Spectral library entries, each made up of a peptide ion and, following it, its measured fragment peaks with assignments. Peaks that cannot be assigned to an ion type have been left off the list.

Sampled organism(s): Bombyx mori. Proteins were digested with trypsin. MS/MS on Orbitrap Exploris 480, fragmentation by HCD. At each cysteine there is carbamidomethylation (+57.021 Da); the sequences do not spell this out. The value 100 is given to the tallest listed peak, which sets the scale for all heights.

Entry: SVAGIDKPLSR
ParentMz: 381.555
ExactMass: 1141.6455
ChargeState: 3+
m_z: [129.07, 143.12, 158.09, 159.11, 171.11, 173.13, 175.12, 187.11, 201.12, 229.12, 242.15, 244.13, 262.15, 286.14, 300.70, 357.18, 358.21, 375.24, 414.75, 443.26, 455.26, 472.29, 478.78, 600.39, 715.41, 828.50]
intensity: [5, 12, 3, 100, 3, 4, 23, 16, 5, 4, 3, 9, 3, 4, 4, 3, 5, 3, 3, 16, 3, 52, 17, 18, 26, 2]
ion: ["int AG", "int VA-CO", "y1-NH3+", "a2+", "int VA", "int LS-CO", "y1+", "b2+", "int LS", "int ID", "int AGI", "int DK", "y2+", "int GID", "y5++", "int AGID", "y6++", "y3+", "y7++", "y8++", "y4-NH3+", "y4+", "y9++", "y5+", "y6+", "y7+"]
How sure: 99%

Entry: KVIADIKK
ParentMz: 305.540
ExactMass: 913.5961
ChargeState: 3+
m_z: [101.11, 129.10, 130.09, 147.11, 194.65, 211.14, 275.21, 388.29, 503.32, 510.30, 574.36]
intensity: [7, 100, 41, 48, 36, 7, 27, 6, 5, 5, 18]
ion: ["a1+", "y1-H2O+", "y1-NH3+", "y1+", "y3++", "b2-NH3+", "y2+", "y3+", "y4+", "b5-NH3+", "y5+"]
How sure: 99%